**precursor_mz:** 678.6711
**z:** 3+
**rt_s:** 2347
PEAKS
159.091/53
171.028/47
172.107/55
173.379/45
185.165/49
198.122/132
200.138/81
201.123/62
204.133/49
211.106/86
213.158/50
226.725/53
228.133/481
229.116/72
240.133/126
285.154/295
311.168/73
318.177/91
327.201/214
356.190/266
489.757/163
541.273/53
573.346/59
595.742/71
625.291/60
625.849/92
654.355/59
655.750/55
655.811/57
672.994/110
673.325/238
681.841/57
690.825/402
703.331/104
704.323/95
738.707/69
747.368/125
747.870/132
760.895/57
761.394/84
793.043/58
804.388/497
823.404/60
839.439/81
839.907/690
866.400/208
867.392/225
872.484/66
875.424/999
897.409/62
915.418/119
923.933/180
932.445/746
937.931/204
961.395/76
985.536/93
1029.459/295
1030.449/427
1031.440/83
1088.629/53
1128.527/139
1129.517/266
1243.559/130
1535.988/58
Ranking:
1. (+57.02)-INAANIATDDERDKFAGR (doubtful, 35%)
Observed mass: 2032.991 Da
Peak annotations: 875.424 = y16²⁺ | 932.445 = y17²⁺ | 839.907 = y15²⁺ | 804.388 = y14²⁺ | 228.133 = internal NI | 690.825 = y12²⁺ | 285.154 = b2 | 356.190 = b3 | 673.325 = prec-NH3³⁺+i | 923.933 = y17-NH3²⁺ | 489.757 = y8²⁺ | 747.870 = y13²⁺+i | 747.368 = y13²⁺ | 672.994 = prec-NH3³⁺ | 200.138 = internal NI-CO | 654.355 = b6 | 541.273 = b5

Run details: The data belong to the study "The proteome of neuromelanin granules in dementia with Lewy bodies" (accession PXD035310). This one is from Homo sapiens. Exploratory study of the proteome of neuromelanin granules and the surrounding substantia nigra tissue, isolated by laser microdissection from post-mortem brains of dementia with Lewy bodies cases and healthy controls. Global label-free data-dependent proteomics was validated by targeted parallel reaction monitoring. Protein digestion was performed with trypsin. Tandem mass spectra were obtained on Orbitrap Fusion Lumos by means of HCD fragmentation.